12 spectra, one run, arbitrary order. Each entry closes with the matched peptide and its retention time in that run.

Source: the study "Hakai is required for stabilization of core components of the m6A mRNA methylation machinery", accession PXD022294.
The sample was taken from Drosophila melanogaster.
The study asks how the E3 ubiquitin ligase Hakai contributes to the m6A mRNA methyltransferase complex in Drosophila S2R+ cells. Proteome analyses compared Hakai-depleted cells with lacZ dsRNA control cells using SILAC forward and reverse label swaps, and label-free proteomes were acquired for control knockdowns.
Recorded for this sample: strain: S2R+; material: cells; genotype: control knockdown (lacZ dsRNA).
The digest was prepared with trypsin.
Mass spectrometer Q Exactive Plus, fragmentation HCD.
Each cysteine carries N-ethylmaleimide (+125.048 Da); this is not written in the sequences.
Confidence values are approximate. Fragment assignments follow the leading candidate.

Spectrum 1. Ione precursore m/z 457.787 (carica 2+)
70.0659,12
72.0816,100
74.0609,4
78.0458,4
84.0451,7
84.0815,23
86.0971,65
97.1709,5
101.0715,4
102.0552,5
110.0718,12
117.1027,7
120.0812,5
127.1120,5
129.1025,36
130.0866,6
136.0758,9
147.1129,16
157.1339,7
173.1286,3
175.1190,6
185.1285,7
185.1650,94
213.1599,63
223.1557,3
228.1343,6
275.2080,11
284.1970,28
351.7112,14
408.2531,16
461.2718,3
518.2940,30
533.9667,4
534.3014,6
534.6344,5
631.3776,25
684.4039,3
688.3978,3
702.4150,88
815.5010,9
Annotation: imm V = 72.08, imm E-H2O = 84.05, imm K-NH3 = 84.08, imm L/I = 86.10, imm E = 102.06, y1-H2O = 129.10, y1-NH3 = 130.09, y1 = 147.11, int(LA-CO) = 157.13, int(LA) = 185.13, a2 = 185.17, b2 = 213.16, int(LGG) = 228.13, y2 = 275.21, b3 = 284.20, y7^2 = 351.71, y8^2 = 408.25, y4 = 461.27, y5 = 518.29, y6 = 631.38, y7-H2O = 684.40, y7 = 702.42, y8 = 815.50
Candidates, best first:
1. VLALGGEKK (99%)
tR = 42.3 min

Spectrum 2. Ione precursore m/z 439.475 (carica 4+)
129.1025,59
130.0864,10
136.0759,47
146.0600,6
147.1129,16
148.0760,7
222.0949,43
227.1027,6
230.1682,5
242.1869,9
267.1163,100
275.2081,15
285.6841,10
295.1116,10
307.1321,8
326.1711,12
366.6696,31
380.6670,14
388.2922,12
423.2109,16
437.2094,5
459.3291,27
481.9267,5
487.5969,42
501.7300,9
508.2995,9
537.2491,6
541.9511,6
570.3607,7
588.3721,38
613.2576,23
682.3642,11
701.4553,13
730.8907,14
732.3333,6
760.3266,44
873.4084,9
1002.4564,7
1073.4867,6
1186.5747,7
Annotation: y1-H2O = 129.10, y1-NH3 = 130.09, imm Y = 136.08, y1 = 147.11, y4^2 = 230.17, int(LK) = 242.19, a2 = 267.12, y2 = 275.21, y5-H2O^2 = 285.68, b2 = 295.11, y3 = 388.29, y4 = 459.33, y12^3 = 487.60, y13^3 = 541.95, y5-H2O = 570.36, y5 = 588.37, int(PDRDE) = 613.26, y11^2 = 682.36, y6 = 701.46, y12^2 = 730.89, b12-NH3^2 = 732.33, int(PDRDEF) = 760.33
Candidates, best first:
1. MYPDRDEFLEALKK (99%)
tR = 132.8 min

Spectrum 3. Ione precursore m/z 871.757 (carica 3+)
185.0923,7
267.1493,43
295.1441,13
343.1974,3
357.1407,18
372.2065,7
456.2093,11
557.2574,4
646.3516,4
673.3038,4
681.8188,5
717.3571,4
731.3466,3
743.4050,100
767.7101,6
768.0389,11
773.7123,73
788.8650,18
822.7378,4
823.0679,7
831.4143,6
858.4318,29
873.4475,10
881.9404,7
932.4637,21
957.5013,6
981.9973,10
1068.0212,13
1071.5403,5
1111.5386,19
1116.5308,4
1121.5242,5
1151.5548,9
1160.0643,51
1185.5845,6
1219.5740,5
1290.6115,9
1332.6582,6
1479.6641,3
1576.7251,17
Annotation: int(PS) = 185.09, a2 = 267.15, b2 = 295.14, int(PSGD) = 357.14, y7^2 = 372.21, int(PSGDV) = 456.21, int(PSGDVT) = 557.26, y6 = 646.35, y7 = 743.41, y22^3 = 773.71, y23^3 = 822.74, y23^3 iso1 = 823.07, y15^2 = 831.41, y8 = 858.43, y16^2 = 881.94, y17^2 = 932.46, y9 = 957.50, y18^2 = 982.00, y20^2 = 1068.02, y10 = 1071.54, y21^2 = 1111.54, y22-NH3^2 = 1151.55, y22^2 = 1160.06, y11 = 1185.58, y12 = 1332.66
Candidates, best first:
1. FFPSGDVTTSNKFNNVDPGTVVDR (99%)
tR = 147.1 min

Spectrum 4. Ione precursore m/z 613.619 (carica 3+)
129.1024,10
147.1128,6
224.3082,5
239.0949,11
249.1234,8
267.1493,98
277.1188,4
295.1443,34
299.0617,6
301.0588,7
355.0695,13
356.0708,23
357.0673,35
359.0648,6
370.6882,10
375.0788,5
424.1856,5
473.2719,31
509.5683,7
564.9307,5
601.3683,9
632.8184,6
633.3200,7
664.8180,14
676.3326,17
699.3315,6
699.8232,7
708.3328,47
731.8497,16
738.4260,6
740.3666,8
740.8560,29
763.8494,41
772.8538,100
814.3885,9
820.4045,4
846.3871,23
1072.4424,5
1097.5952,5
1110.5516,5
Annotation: y1-H2O = 129.10, y1 = 147.11, int(FE-CO) = 249.12, a2 = 267.15, int(FE) = 277.12, b2 = 295.14, b3 = 424.19, y4 = 473.27, y5 = 601.37, y11-CH4SO^2 = 632.82, y11-CH4SO^2 iso1 = 633.32, y11^2 = 664.82, y12-CH4SO^2 = 676.33, y12-H2O^2 = 699.33, y12-NH3^2 = 699.82, y12^2 = 708.33, y6 = 738.43, y13-CH4SO^2 = 740.86, y13-H2O^2 = 763.85, y13^2 = 772.85, y14-CH4SO^2 = 814.39, y14^2 = 846.39, y9 = 1110.55
Candidates, best first:
1. FFESAM(ox)EDQHKPTQK (99%)
tR = 49.6 min

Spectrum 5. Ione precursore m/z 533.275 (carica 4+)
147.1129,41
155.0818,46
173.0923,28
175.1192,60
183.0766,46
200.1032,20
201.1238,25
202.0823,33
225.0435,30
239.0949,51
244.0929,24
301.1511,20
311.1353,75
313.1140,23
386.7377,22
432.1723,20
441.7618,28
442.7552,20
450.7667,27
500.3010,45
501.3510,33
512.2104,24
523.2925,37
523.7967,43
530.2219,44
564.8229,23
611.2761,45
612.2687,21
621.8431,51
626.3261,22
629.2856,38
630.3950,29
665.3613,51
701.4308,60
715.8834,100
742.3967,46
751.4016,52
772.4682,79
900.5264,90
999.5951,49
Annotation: a2 = 173.09, y1 = 175.12, b2-H2O = 183.08, int(AQ) = 200.10, int(SN) = 202.08, int(NE) = 244.09, a3 = 301.15, b3-H2O = 311.14, y7^2 = 386.74, int(TSNE) = 432.17, y8-H2O^2 = 441.76, y8^2 = 450.77, y9^2 = 500.30, y4 = 501.35, b5-H2O = 512.21, b5 = 530.22, y10^2 = 564.82, b6-H2O = 611.28, b6-NH3 = 612.27, y11^2 = 621.84, b6 = 629.29, y5 = 630.40, y12^2 = 665.36, y6 = 701.43, y13^2 = 715.88, y14-H2O^2 = 742.40, y14^2 = 751.40, y7 = 772.47, y8 = 900.53, y9 = 999.60
Candidates, best first:
1. EAQSNVATSNEVQAAEVVKR (99%)
tR = 87.5 min

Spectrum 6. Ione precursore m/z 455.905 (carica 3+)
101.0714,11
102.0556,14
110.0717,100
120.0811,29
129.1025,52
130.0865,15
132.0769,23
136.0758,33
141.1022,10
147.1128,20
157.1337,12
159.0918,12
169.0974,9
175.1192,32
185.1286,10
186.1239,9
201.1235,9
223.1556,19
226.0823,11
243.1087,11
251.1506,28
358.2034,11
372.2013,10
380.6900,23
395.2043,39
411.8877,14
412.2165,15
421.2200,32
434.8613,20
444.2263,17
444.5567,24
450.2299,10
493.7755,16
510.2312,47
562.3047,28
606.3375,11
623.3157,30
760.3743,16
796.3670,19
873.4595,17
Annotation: imm Q = 101.07, imm H = 110.07, imm Y = 136.08, y1 = 175.12, int(HL-CO) = 223.16, b2-NH3 = 226.08, b2 = 243.11, int(HL) = 251.15, b6^2 = 372.20, y6^2 = 380.69, y3 = 395.20, prec-NH3^3 = 450.23, y8^2 = 493.78, y4 = 510.23, y9^2 = 562.30, b5 = 606.34, y5 = 623.32, y6 = 760.37, y7 = 873.46
Candidates, best first:
1. NQHLLHIDGYR (99%)
tR = 79.0 min

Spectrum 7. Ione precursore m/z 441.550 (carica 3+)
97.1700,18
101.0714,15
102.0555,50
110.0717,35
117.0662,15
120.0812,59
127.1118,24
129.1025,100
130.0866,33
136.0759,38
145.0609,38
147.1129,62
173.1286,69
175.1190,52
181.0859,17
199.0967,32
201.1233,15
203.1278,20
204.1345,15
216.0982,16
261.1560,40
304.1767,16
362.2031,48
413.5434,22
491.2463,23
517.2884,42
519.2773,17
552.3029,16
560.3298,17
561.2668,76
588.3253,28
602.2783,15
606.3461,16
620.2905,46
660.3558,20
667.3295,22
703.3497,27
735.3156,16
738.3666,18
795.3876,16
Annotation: imm E = 102.06, imm F = 120.08, y1-H2O = 129.10, y1-NH3 = 130.09, y1 = 147.11, y2 = 204.13, int(TGG) = 216.10, y3 = 261.16, b2 = 304.18, y4 = 362.20, y5 = 491.25, b4 = 517.29, a5 = 560.33, b5 = 588.33, y6-H2O = 602.28, y6 = 620.29, b6 = 703.35, y7 = 735.32
Candidates, best first:
1. FRVNADEETGGK (99%)
tR = 48.9 min

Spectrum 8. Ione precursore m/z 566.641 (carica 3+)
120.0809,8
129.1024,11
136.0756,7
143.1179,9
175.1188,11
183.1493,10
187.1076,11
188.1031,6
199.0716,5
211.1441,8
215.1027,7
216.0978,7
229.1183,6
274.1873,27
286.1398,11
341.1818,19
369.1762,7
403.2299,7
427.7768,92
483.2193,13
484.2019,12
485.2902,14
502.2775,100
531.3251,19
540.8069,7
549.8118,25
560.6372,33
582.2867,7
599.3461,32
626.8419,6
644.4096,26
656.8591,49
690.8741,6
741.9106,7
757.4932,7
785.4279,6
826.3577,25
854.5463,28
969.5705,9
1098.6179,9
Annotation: y1 = 175.12, int(PL-CO) = 183.15, int(DV-CO) = 187.11, a2 = 188.10, b2-NH3 = 199.07, int(PL) = 211.14, int(DV) = 215.10, b2 = 216.10, int(LD) = 229.12, y2 = 274.19, int(GLD) = 286.14, b4-NH3 = 369.18, y3 = 403.23, y7^2 = 427.78, b5-H2O = 483.22, b5-NH3 = 484.20, y8^2 = 485.29, y4 = 531.33, y9-H2O^2 = 540.81, y9^2 = 549.81, prec-H2O^3 = 560.64, b6-H2O = 582.29, y10^2 = 599.35, y5 = 644.41, y11^2 = 656.86, y13^2 = 741.91, y6 = 757.49, y14^2 = 785.43, b8-H2O = 826.36, y7 = 854.55, y8 = 969.57, y9 = 1098.62
Candidates, best first:
1. QSGLDVEDPLLKEVR (99%)
tR = 144.4 min

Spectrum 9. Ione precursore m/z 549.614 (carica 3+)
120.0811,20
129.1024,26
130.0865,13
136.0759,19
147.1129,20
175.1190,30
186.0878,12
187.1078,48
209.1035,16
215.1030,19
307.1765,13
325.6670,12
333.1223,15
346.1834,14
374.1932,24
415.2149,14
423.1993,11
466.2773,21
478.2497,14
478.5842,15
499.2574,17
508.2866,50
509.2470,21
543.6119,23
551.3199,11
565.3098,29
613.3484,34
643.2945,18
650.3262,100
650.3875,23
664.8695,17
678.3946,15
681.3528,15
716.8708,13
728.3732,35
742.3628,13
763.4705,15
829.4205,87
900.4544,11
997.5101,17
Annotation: imm F = 120.08, imm Y = 136.08, y1 = 175.12, a2 = 187.11, int(AH) = 209.10, b2 = 215.10, y4^2 = 307.18, b6^2 = 325.67, b7^2 = 374.19, y6^2 = 415.21, b4 = 423.20, y3 = 466.28, y12^3 = 478.25, y12^3 iso1 = 478.58, y8^2 = 499.26, prec-H2O^3 = 543.61, y4 = 613.35, b6 = 650.33, y11^2 = 681.35, y12^2 = 716.87, y5 = 728.37, y6 = 829.42, y7 = 900.45, y8 = 997.51
Candidates, best first:
1. DVAHLNPATDFYKR (99%)
Another precursor seems to contribute: ANM(ox)IVQYLK (2+), giving y1 = 147.11, b2 = 186.09, b3 = 333.12, y4 = 551.32, y5 = 650.39, y6 = 763.47
tR = 108.8 min

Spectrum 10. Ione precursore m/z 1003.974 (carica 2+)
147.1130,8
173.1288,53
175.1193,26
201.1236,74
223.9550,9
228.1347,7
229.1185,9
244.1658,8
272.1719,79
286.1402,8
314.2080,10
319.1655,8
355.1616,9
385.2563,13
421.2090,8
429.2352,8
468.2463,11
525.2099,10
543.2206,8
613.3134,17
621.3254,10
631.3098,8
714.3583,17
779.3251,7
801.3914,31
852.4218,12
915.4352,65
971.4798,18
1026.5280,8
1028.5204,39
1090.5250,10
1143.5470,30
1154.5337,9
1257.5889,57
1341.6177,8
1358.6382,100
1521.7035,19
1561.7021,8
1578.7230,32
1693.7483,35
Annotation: a2 = 173.13, y1 = 175.12, b2 = 201.12, int(IN) = 228.13, int(LD) = 229.12, y2 = 272.17, int(LDG) = 286.14, b3 = 314.21, y3 = 385.26, b4 = 429.24, b5-H2O = 468.25, y4 = 613.31, b6-H2O = 631.31, y5 = 714.36, y6 = 801.39, y7 = 915.44, y8 = 1028.52, y9 = 1143.55, y10 = 1257.59, y11-NH3 = 1341.62, y11 = 1358.64, y12 = 1521.70, y13-NH3 = 1561.70, y13 = 1578.72, y14 = 1693.75
Candidates, best first:
1. SLLDGYTNDINSTCLPR (99%)
tR = 188.2 min

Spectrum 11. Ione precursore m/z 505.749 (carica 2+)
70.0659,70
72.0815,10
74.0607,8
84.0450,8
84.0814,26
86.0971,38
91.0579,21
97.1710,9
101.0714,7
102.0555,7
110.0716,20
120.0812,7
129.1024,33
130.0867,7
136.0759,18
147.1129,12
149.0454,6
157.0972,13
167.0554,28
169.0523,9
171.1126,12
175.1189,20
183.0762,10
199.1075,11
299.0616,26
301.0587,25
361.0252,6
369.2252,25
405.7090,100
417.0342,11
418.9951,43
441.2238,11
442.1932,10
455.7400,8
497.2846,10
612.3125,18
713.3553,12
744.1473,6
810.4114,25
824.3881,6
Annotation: imm P = 70.07, imm T = 74.06, imm Q-NH3 = 84.05, imm Q = 101.07, a1 = 102.06, int(PT-CO) = 171.11, y1 = 175.12, b2-H2O = 183.08, int(PT) = 199.11, y3 = 369.23, y7^2 = 405.71, y8^2 = 441.22, int(PTDQ) = 442.19, y4 = 497.28, y5 = 612.31, y6 = 713.36, y7 = 810.41
Candidates, best first:
1. (ac)-SAPTDQPPR (99%)
tR = 46.7 min

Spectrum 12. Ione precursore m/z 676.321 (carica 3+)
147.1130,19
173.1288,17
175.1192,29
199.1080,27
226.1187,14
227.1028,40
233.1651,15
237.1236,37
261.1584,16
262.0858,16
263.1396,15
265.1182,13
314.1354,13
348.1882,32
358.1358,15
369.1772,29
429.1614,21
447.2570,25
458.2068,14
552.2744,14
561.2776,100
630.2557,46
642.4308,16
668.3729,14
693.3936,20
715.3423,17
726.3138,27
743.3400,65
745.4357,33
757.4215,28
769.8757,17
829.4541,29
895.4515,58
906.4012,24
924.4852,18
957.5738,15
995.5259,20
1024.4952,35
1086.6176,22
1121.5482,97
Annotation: y1 = 147.11, int(PE-CO) = 199.11, int(PE) = 227.10, y2 = 261.16, b2 = 262.09, int(PES) = 314.14, y3 = 348.19, int(PVGD) = 369.18, int(PESD) = 429.16, y4 = 447.26, b4 = 458.21, y10-H2O^2 = 552.27, y10^2 = 561.28, b6 = 630.26, y6 = 693.39, a7 = 715.34, b7-NH3 = 726.31, b7 = 743.34, y8 = 895.45, b8 = 906.40, y9 = 1024.50, y10 = 1121.55
Candidates, best first:
1. M(ox)NPVGDIYPESDFVVSNK (99%)
tR = 154.2 min